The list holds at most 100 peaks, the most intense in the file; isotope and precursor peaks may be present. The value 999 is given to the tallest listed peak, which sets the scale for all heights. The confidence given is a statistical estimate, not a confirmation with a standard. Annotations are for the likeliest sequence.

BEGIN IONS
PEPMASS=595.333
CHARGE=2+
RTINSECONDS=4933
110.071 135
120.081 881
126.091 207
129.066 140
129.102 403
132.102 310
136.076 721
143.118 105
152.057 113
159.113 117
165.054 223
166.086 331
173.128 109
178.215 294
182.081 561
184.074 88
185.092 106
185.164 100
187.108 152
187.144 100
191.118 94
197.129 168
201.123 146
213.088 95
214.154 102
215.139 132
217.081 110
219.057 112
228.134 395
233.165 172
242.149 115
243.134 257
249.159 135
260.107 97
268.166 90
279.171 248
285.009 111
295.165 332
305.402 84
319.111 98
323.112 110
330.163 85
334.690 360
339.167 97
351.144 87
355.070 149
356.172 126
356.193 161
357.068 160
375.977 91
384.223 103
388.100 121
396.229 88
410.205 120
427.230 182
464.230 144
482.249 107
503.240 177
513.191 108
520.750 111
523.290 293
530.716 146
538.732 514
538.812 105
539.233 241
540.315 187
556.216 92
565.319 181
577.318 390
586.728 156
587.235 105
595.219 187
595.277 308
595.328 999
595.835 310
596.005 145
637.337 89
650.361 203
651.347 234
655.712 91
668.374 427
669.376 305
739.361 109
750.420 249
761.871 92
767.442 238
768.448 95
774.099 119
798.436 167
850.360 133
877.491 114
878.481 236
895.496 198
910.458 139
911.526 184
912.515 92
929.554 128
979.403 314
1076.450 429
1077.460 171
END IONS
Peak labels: 182.081 (y1) | 295.165 (y2) | 427.230 (b4) | 540.315 (b5) | 668.374 (b6) | 767.442 (b7) | 895.496 (b8) | 410.205 (b4-NH3) | 523.290 (b5-NH3) | 651.347 (b6-NH3) | 750.420 (b7-NH3) | 878.481 (b8-NH3) | 356.193 (int NLQ) | 136.076 (Y immonium) | 669.376 (b6 13C) | 768.448 (b7 13C)
Candidate: QAINLQVQIY (firm)
Theoretical neutral mass: 1188.6503 Da; Share of listed intensity explained: 23%; Bonds covered: 6 of 9; From protein: Laminin subunit beta-2 (LAMB2, P55268); Species: Homo sapiens; Observed mass: 1188.651 Da; Residues the ladder does not order: Q1-N4

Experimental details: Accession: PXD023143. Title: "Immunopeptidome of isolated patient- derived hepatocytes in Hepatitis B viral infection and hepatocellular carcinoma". Sample organism: Homo sapiens. The sample: extract: HLA-I bound peptides (immunoprecipitation). No enzymatic digestion preceded the measurement of these peptides. The instrument in this experiment was Orbitrap Fusion Lumos; ions were fragmented by HCD.